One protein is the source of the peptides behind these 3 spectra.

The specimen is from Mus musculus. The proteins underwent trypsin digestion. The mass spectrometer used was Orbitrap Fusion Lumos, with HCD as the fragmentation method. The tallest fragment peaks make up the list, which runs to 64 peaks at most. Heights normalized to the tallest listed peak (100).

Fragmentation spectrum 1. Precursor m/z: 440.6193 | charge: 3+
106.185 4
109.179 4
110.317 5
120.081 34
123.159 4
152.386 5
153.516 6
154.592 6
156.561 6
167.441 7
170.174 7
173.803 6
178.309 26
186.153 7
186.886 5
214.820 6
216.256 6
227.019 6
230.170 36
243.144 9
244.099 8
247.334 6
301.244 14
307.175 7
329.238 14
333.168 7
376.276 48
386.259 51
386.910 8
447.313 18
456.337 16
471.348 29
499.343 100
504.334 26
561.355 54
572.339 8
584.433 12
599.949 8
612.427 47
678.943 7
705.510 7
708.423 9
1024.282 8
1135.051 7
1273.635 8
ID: (+229.16)-VGLLFGGAK(+229.16) (0.99)
Peak annotations:
106.185 4 none
109.179 4 none
110.317 5 none
120.081 34 imm(F)
123.159 4 none
152.386 5 none
153.516 6 none
154.592 6 none
156.561 6 none
167.441 7 none
170.174 7 none
173.803 6 none
178.309 26 none
186.153 7 none
186.886 5 none
214.820 6 none
216.256 6 none
227.019 6 none
230.170 36 cleaved tag
243.144 9 none
244.099 8 none
247.334 6 none
301.244 14 a_1
307.175 7 none
329.238 14 b_1
333.168 7 none
376.276 48 y_1
386.259 51 b_2
386.910 8 none
447.313 18 y_2
456.337 16 none
471.348 29 a_3
499.343 100 b_3
504.334 26 y_3
561.355 54 y_4
572.339 8 none
584.433 12 a_4
599.949 8 none
612.427 47 b_4
678.943 7 none
705.510 7 none
708.423 9 y_5
1024.282 8 none
1135.051 7 none
1273.635 8 none

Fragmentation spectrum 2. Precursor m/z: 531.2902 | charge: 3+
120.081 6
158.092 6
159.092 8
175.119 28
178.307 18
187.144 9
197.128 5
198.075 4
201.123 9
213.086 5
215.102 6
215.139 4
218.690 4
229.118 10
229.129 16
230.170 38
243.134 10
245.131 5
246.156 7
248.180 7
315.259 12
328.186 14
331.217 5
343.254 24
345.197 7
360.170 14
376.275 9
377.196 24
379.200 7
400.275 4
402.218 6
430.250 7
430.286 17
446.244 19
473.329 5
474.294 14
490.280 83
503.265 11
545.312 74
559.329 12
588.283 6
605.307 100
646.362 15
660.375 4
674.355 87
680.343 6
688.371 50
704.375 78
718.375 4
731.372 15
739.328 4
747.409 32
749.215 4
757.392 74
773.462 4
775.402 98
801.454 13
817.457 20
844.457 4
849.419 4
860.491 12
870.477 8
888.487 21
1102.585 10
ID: (+229.16)-LSDETLVDIMAR (0.99)
Peak annotations:
120.081 6 none
158.092 6 y_1-NH3
159.092 8 none
175.119 28 y_1
178.307 18 none
187.144 9 int(TL-CO)
197.128 5 int(TL-H2O)
198.075 4 none
201.123 9 int(DI-CO)
213.086 5 none
215.102 6 int(VD)
215.139 4 int(TL)
218.690 4 none
229.118 10 int(DI)
229.129 16 y_2-NH3
230.170 38 cleaved tag
243.134 10 none
245.131 5 int(IM)
246.156 7 y_2
248.180 7 none
315.259 12 a_1
328.186 14 int(LVD)
331.217 5 none
343.254 24 b_1
345.197 7 none
360.170 14 y_3-NH3
376.275 9 none
377.196 24 y_3
379.200 7 none
400.275 4 none
402.218 6 none
430.250 7 none
430.286 17 b_2
446.244 19 none
473.329 5 none
474.294 14 none
490.280 83 y_4
503.265 11 none
545.312 74 b_3
559.329 12 none
588.283 6 y_5-NH3
605.307 100 y_5
646.362 15 a_4
660.375 4 none
674.355 87 b_4
680.343 6 none
688.371 50 none
704.375 78 y_6
718.375 4 none
731.372 15 none
739.328 4 none
747.409 32 a_5
749.215 4 none
757.392 74 b_5-H2O
773.462 4 none
775.402 98 b_5
801.454 13 none
817.457 20 y_7
844.457 4 none
849.419 4 none
860.491 12 a_6
870.477 8 b_6-H2O
888.487 21 b_6
1102.585 10 b_8

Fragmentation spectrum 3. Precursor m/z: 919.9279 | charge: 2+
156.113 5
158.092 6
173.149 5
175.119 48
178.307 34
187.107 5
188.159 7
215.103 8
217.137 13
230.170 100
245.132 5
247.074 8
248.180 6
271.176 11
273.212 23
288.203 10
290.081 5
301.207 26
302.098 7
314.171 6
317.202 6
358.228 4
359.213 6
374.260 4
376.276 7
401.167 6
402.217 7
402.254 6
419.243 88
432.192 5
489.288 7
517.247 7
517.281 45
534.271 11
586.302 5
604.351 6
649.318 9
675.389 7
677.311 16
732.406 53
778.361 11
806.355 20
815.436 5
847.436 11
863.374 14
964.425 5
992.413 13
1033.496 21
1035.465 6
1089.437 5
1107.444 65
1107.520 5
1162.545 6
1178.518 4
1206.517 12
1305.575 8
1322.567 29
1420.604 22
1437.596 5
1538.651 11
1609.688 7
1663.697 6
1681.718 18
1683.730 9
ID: (+229.16)-ATDC(+57.02)EGEDVVDMLR (0.99)
Peak annotations:
156.113 5 none
158.092 6 y_1-NH3
173.149 5 none
175.119 48 y_1
178.307 34 none
187.107 5 int(DV-CO)
188.159 7 none
215.103 8 int(DV)
217.137 13 int(ML-CO)
230.170 100 cleaved tag
245.132 5 int(ML)
247.074 8 int(DM)
248.180 6 none
271.176 11 y_2-NH3
273.212 23 a_1
288.203 10 y_2
290.081 5 int(C(+57.02)E)
301.207 26 b_1
302.098 7 int(GED)
314.171 6 int(DVV)
317.202 6 none
358.228 4 none
359.213 6 none
374.260 4 a_2
376.276 7 none
401.167 6 int(GEDV)
402.217 7 y_3-NH3
402.254 6 b_2
419.243 88 y_3
432.192 5 none
489.288 7 a_3
517.247 7 y_9^2
517.281 45 b_3
534.271 11 y_4
586.302 5 none
604.351 6 none
649.318 9 a_4
675.389 7 none
677.311 16 b_4
732.406 53 y_6
778.361 11 a_5
806.355 20 b_5
815.436 5 none
847.436 11 y_7
863.374 14 b_6
964.425 5 a_7
992.413 13 b_7
1033.496 21 y_9
1035.465 6 none
1089.437 5 b_8-H2O
1107.444 65 b_8
1107.520 5 none
1162.545 6 y_10
1178.518 4 a_9
1206.517 12 b_9
1305.575 8 b_10
1322.567 29 y_11
1420.604 22 b_11
1437.596 5 y_12
1538.651 11 y_13
1609.688 7 none
1663.697 6 none
1681.718 18 none
1683.730 9 none

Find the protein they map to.
Hexokinase HKDC1 (Hkdc1, Q91W97).

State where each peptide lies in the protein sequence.
LSDETLVDIMAR (31-42), VGLLFGGAK (316-324), ATDCEGEDVVDMLR (622-635).

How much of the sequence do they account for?
The sequence coverage is 35 of 915 residues, equal to 4%.